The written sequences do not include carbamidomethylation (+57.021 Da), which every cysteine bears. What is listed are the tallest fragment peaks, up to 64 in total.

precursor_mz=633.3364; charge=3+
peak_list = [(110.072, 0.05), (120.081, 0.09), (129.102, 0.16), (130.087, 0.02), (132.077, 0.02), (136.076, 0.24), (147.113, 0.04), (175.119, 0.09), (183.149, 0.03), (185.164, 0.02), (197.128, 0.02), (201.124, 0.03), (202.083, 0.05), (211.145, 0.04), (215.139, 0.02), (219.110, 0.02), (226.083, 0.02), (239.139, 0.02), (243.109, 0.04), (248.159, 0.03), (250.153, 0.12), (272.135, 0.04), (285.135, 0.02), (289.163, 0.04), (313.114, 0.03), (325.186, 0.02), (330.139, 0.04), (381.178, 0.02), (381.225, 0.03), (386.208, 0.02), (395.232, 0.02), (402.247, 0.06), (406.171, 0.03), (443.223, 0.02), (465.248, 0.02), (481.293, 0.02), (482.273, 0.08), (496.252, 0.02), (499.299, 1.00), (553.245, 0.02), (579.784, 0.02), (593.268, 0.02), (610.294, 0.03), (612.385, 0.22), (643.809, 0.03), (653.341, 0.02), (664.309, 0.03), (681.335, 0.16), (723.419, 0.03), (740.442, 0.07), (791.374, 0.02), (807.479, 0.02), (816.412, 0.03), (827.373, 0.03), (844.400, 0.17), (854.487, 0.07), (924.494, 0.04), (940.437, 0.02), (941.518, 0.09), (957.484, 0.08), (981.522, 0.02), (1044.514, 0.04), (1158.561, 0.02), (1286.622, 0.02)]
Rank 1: KFGYNAYLSNQLPLNR (0.99)
Chemical formula: C87H132N24O24 | Theoretical neutral mass: 1896.9846 Da | Precursor error: +1.4 ppm | Backbone bonds with an ion: 12 of 15 | Observed mass: 1896.987 Da | Order taken from the database: K1-Y4
Peak assignments: {"y4": 499.30, "imm(Y)": 136.08, "y5": 612.39, "b7": 844.40, "b6": 681.34, "y4++": 250.15, "y8": 941.52, "imm(F)": 120.08, "y1": 175.12, "y4-NH3": 482.27, "b8": 957.48, "y7": 854.49, "y6": 740.44, "y3": 402.25, "SN internal": 202.08, "NQ internal": 243.11, "b9": 1044.51, "y2-NH3": 272.14, "y2": 289.16, "LP internal": 211.15, "y8-NH3": 924.49, "SNQ internal": 330.14, "LS internal": 201.12, "LP-CO internal": 183.15, "b5": 610.29, "b11++": 643.81, "y6-NH3": 723.42, "b6-NH3": 664.31, "GYNA internal": 406.17, "b7-NH3": 827.37, "b10": 1158.56, "PLN internal": 325.19, "b11": 1286.62, "b4": 496.25, "b5-NH3": 593.27, "LSNQ internal": 443.22, "a6": 653.34, "b10++": 579.78}

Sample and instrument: Experimental condition: run type: standard. Fragmentation mode: HCD. Sample: chemically synthesised peptides.